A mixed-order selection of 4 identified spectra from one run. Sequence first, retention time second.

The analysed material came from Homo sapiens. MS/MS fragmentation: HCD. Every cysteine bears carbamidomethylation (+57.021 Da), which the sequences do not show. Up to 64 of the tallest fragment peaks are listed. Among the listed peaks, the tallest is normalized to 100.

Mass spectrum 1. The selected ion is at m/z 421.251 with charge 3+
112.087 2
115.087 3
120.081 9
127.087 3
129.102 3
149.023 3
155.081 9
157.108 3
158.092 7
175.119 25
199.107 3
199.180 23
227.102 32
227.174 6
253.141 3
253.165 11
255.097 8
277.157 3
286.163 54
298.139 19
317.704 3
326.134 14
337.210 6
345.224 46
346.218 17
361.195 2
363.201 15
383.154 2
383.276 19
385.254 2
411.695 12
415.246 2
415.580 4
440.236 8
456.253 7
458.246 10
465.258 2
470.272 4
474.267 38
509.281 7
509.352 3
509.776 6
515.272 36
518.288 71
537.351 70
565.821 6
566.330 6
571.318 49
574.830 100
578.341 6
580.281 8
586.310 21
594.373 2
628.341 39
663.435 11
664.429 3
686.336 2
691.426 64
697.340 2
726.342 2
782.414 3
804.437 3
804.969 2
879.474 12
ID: LLRPGPGPEGLR - confident
Identified fragments:
imm R-NH3: 112.087
int(PG-CO): 127.087
int(PG): 155.081
y1-H2O: 157.108
y1-NH3: 158.092
y1: 175.119
int(PE-CO): 199.107
a2: 199.180
int(PE): 227.102
b2: 227.174
y5-H2O^2: 277.157
y5^2: 286.163
b6^2: 317.704
b7-H2O^2: 337.210
y3: 345.224
b7^2: 346.218
y7^2: 363.201
b3: 383.276
precursor-H2O^3: 415.246
precursor-H2O^3 iso1: 415.580
y9^2: 440.236
y4-H2O: 456.253
y4: 474.267
y10-H2O^2: 509.281
a5: 509.352
y10-NH3^2: 509.776
y10^2: 518.288
b5: 537.351
y11-H2O^2: 565.821
y5: 571.318
y11^2: 574.830
y6: 628.341
b7: 691.426
y8: 782.414
y9: 879.474
RT (min): 34.9

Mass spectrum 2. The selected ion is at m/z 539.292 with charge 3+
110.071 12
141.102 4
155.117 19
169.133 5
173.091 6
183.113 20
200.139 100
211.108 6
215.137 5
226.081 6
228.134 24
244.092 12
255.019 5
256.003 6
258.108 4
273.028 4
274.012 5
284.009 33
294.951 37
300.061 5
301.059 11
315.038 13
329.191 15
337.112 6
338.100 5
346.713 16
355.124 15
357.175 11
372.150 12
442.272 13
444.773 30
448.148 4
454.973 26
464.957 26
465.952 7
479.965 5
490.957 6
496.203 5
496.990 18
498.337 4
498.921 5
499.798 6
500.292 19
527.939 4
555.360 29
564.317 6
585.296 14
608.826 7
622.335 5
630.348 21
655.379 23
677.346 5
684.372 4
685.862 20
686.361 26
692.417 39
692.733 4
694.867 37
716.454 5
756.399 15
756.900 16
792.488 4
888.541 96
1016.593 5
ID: NLENEQPVHLLRPG - confident
Identified fragments:
imm H: 110.071
y2: 173.091
a2: 200.139
b2-NH3: 211.108
int(EN-H2O): 226.081
b2: 228.134
int(EN): 244.092
int(EQ): 258.108
y3: 329.191
y6^2: 346.713
b3: 357.175
int(NEQ): 372.150
y4: 442.272
y8^2: 444.773
y9-NH3^2: 500.292
y5: 555.360
y10-H2O^2: 564.317
y11^2: 630.348
y12-H2O^2: 685.862
y12-H2O^2 iso1: 686.361
y6: 692.417
y12^2: 694.867
int(PVHLLR): 716.454
y8: 888.541
y9: 1016.593
RT (min): 40.5

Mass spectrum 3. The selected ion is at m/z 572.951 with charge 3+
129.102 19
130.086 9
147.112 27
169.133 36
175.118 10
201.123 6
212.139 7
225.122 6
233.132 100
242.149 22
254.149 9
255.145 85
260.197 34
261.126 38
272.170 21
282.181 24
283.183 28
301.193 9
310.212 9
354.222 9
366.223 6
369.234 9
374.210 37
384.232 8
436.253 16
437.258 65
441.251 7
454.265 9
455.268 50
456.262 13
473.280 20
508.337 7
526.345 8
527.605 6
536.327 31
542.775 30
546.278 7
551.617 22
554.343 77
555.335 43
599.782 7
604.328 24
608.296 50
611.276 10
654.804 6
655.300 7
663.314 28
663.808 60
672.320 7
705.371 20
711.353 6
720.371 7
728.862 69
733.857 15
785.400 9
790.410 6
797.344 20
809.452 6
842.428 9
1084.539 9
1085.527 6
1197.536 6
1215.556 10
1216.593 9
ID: M(ox)LLQMGANHTSQEIK - confident
Identified fragments:
y1-H2O: 129.102
y1-NH3: 130.086
y1: 147.112
a2: 233.132
int(LQ): 242.149
y2: 260.197
b2: 261.126
b3-CH4SO: 310.212
b3: 374.210
y10^2: 542.775
precursor-CH4SO^3: 551.617
y11-NH3^2: 599.782
y5: 604.328
y11^2: 608.296
y12-H2O^2: 663.314
y12-NH3^2: 663.808
y12^2: 672.320
y6: 705.371
y13^2: 728.862
y14^2: 785.400
y7: 842.428
y10: 1084.539
y11: 1215.556
RT (min): 36.2

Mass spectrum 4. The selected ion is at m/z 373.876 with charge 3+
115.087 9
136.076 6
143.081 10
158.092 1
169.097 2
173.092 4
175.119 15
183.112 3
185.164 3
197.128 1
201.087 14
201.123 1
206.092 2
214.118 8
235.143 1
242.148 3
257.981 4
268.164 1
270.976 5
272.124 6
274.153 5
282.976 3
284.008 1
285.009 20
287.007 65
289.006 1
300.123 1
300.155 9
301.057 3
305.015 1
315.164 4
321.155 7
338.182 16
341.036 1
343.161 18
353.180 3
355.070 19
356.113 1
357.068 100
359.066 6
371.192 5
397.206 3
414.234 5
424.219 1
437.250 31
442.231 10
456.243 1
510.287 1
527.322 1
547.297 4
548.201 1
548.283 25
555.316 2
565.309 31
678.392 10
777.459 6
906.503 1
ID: AAAEVLQVYR - confident
Identified fragments:
a2: 115.087
imm Y: 136.076
b2: 143.081
y1-NH3: 158.092
y1: 175.119
b3: 214.118
int(AAE): 272.124
int(AEV): 300.155
a4: 315.164
y2-NH3: 321.155
y2: 338.182
b4: 343.161
int(AAEV): 371.192
a5: 414.234
b5-H2O: 424.219
y3: 437.250
b5: 442.231
a6: 527.322
y4-H2O: 547.297
y4-NH3: 548.283
b6: 555.316
y4: 565.309
y5: 678.392
y6: 777.459
y7: 906.503
RT (min): 39.8